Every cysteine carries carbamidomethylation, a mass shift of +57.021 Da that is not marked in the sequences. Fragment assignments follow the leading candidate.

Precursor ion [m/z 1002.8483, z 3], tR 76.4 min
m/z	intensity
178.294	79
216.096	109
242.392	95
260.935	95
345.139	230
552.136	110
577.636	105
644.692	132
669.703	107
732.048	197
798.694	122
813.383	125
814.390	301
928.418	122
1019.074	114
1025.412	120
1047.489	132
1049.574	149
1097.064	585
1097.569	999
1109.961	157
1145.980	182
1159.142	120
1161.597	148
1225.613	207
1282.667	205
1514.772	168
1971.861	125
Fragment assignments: 813.383 y(9) | 1047.489 y(11) +PH | 1514.772 y(16) | 1097.064 y(23)^2+ | 1225.613 y(26)^2+ +EGA | 216.096 b(2) +SQ | 345.139 b(3) +E | 814.390 b(8) | 1097.569 b(22)^2+
Match: SQEVLEGAPPTLAQAPIGLSPHPEGGPGSGR
P(correct): 0.60
Competing matches: none in contention
Measured neutral mass: 3005.523 Da

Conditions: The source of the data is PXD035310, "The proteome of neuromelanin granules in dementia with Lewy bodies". Sample source (organism): Homo sapiens. The proteins were cleaved with trypsin. Mass spectrometer: Orbitrap Fusion Lumos. Fragmentation method: HCD.